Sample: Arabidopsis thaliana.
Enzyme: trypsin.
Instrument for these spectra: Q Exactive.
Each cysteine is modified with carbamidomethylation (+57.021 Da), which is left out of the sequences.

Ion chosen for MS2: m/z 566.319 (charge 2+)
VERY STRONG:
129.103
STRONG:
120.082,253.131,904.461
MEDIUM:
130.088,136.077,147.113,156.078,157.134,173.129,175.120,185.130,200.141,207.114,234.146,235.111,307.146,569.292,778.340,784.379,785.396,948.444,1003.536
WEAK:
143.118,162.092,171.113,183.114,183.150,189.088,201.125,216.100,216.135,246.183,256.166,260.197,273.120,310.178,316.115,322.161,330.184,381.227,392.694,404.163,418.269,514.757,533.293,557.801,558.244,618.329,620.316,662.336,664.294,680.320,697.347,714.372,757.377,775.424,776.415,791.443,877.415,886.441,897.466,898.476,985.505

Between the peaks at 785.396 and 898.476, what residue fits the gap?
That is a gap of 113.080, so it matches leucine or isoleucine (L/I) (residue mass 113.084).

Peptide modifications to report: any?
None to report.

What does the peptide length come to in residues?
It contains 10 residues.

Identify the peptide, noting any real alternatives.
KVELEDALSK - 99%

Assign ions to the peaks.
129.10: y1-H2O, 130.09: y1-NH3, 147.11: y1, 216.14: y2-H2O, 234.15: y2, 316.12: EDA internal, 418.27: y4, 533.29: y5, 557.80: prec-NH3++, 662.34: y6, 697.35: b6-NH3, 714.37: b6, 775.42: y7, 785.40: b7, 886.44: y8-H2O, 898.48: b8, 904.46: y8, 985.51: b9, 1003.54: y9

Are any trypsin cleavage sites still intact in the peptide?
Missed after K1; count 1.

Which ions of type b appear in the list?
b6, b7, b8 and b9.